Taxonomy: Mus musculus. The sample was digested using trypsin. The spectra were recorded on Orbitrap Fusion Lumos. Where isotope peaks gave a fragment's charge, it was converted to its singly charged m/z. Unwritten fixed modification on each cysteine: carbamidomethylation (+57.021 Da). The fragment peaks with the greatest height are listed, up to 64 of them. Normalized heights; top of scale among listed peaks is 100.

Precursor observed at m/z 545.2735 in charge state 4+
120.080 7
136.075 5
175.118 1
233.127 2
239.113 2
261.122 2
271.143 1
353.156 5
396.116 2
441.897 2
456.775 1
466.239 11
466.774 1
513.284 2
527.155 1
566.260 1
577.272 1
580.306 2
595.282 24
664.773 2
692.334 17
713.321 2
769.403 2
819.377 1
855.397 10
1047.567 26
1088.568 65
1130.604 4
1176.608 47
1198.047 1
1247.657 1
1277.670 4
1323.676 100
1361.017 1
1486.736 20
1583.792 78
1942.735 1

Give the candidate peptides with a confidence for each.
THNLEPYFES[Formyl]FINNLRR - highly likely, 90%

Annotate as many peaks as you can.
175.118 is y1, 466.774 is y7++, 1047.567 is y8, 1176.608 is y9, 1323.676 is y10, 441.897 is y10+++, 1486.736 is y11, 1583.792 is y12, 239.113 is b2, 353.156 is b3, 466.239 is b4, 595.282 is b5, 692.334 is b6, 855.397 is b7, 566.260 is b9++, 577.272 is b5-H2O, 233.127 is int(PY-CO), 261.122 is int(PY), 120.080 is F immonium, 136.075 is Y immonium

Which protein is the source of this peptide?
Keratin, type II cytoskeletal 1 (KRT1, P04264, Homo sapiens), residues 224 to 240.